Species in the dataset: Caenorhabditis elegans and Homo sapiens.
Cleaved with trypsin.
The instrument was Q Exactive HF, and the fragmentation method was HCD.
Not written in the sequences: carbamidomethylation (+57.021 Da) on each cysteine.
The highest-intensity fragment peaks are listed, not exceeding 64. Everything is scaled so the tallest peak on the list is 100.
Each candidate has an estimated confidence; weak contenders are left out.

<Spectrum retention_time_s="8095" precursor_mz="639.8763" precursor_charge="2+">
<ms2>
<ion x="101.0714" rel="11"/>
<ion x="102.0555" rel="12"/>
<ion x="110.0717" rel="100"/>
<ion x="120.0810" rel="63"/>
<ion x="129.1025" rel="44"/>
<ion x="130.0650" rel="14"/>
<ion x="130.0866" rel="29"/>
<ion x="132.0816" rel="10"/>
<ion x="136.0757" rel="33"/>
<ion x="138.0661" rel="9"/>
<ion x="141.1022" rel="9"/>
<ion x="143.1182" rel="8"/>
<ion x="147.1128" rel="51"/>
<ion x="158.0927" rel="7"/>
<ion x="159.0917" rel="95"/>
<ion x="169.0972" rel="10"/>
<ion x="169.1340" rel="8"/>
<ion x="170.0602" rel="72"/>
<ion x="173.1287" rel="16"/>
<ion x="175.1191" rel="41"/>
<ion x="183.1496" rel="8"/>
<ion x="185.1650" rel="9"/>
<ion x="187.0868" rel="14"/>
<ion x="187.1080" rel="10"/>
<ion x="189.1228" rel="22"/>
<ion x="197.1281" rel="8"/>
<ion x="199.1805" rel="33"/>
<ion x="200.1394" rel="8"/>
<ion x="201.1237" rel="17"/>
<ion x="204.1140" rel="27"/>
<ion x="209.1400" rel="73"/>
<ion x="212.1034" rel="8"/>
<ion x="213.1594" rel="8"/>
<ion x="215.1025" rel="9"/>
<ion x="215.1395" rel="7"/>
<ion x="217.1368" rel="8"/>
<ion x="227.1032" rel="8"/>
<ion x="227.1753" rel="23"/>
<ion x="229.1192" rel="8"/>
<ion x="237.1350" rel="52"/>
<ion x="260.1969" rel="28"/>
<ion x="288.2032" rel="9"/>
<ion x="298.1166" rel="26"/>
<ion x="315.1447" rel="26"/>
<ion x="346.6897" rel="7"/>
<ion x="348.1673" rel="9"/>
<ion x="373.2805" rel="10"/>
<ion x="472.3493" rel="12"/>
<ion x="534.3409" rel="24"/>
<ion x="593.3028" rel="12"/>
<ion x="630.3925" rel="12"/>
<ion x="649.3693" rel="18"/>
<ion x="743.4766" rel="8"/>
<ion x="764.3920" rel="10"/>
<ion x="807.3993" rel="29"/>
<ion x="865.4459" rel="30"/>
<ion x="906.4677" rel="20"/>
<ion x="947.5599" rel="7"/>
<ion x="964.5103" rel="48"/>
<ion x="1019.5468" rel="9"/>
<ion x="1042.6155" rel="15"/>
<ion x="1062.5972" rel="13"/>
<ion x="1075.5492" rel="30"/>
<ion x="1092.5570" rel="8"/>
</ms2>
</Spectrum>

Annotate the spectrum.
147.1128 y1 +K
260.1969 y2 +L
373.2805 y3 +L
472.3493 y4 +V
1042.6155 y9
237.1350 b2 +HV
593.3028 b5 +ENI
346.6897 b6^2 +V
807.3993 b7 +D
906.4677 b8 +V
1019.5468 b9 +L
129.1025 y1-18
130.0866 y1-17
348.1673 b3-18
209.1400 a2
102.0555 imm(E)
110.0717 imm(H)

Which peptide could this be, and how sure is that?
- HVENIVDVLLK	99%

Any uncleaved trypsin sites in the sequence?
The peptide contains none.